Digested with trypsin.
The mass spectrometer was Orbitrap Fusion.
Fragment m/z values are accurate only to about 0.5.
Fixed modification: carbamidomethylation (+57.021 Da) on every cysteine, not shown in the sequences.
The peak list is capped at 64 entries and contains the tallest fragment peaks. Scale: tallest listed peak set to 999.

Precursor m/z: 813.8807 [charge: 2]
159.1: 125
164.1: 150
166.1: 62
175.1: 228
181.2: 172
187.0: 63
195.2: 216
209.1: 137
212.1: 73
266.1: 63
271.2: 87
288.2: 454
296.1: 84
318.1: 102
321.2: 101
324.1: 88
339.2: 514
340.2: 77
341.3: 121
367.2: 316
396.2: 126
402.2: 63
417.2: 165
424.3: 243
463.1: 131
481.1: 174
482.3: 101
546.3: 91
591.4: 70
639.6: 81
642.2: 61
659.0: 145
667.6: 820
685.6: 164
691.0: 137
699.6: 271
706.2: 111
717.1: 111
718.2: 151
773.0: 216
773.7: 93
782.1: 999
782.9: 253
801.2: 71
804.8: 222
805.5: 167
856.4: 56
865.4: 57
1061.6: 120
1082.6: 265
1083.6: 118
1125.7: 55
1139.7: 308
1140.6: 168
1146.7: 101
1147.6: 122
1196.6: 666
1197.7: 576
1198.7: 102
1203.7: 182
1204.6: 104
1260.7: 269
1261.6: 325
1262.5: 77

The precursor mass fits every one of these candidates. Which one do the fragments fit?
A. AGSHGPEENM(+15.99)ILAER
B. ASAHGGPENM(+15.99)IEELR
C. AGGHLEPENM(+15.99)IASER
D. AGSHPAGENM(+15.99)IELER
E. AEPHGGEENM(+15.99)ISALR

Answer B: ASAHGGPENM(+15.99)IEELR. Matched b and y ions stand at 3 for A, 13 for B, 2 for C, 5 for D and 5 for E.

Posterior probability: 0.99
Fragment ions:
- 159.1: b2
- 175.1: y1
- 212.1: b3-H2O
- 271.2: y2-NH3
- 288.2: y2
- 339.2: a4
- 367.2: b4
- 396.2: a5
- 417.2: y3
- 424.3: b5
- 481.1: b6
- 546.3: y4
- 699.6: y12++
- 804.8: precursor-H2O++
- 1146.7: y9
- 1203.7: y10
- 1204.6: y10 isotope
- 1260.7: y11